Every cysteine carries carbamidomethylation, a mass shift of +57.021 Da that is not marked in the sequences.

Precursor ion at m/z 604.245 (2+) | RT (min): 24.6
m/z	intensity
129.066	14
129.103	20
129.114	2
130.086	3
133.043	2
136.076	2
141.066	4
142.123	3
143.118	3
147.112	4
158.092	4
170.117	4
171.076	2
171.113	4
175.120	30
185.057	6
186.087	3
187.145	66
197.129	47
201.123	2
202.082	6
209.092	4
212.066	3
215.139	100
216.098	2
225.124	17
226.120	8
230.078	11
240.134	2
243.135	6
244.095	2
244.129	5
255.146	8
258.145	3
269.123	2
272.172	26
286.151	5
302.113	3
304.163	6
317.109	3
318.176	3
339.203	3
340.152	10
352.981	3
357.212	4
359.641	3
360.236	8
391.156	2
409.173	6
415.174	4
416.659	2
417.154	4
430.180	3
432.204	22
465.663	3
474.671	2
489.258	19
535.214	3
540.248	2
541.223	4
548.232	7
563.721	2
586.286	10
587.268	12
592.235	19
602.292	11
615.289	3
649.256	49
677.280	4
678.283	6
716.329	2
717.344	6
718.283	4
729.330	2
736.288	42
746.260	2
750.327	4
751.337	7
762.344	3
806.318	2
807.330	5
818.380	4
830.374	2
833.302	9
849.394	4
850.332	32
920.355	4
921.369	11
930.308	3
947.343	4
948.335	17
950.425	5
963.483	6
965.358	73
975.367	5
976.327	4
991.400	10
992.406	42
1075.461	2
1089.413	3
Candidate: EIDNSGCCPR
Match confidence: 99%
Mods: only the fixed ones; Neutral mass: 1206.475 Da; Stretches of unproven order: E1-I2
Annotation:
| m/z | ion |
|---|---|
| 129.114 | imm R |
| 133.043 | imm C(cam) |
| 158.092 | y1-NH3 |
| 175.120 | y1 |
| 202.082 | NS internal |
| 215.139 | a2 |
| 225.124 | b2-H2O |
| 230.078 | DN internal |
| 243.135 | b2 |
| 255.146 | y2-NH3 |
| 272.172 | y2 |
| 317.109 | DNS internal |
| 340.152 | b3-H2O |
| 359.641 | y6-H2O^2 |
| 415.174 | y3-NH3 |
| 417.154 | y7-NH3^2 |
| 432.204 | y3 |
| 474.671 | y8-NH3^2 |
| 541.223 | b5-H2O |
| 592.235 | y4 |
| 649.256 | y5 |
| 718.283 | y6-H2O |
| 736.288 | y6 |
| 833.302 | y7-NH3 |
| 850.332 | y7 |
| 947.343 | y8-H2O |
| 948.335 | y8-NH3 |
| 965.358 | y8 |

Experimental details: Sample source (organism): Bombyx mori. Sample details: material: whole animal; time: pupa, day 3 post-pupation; stage: pupa. Digest: trypsin. Instrument: Orbitrap Exploris 480; fragmentation: HCD.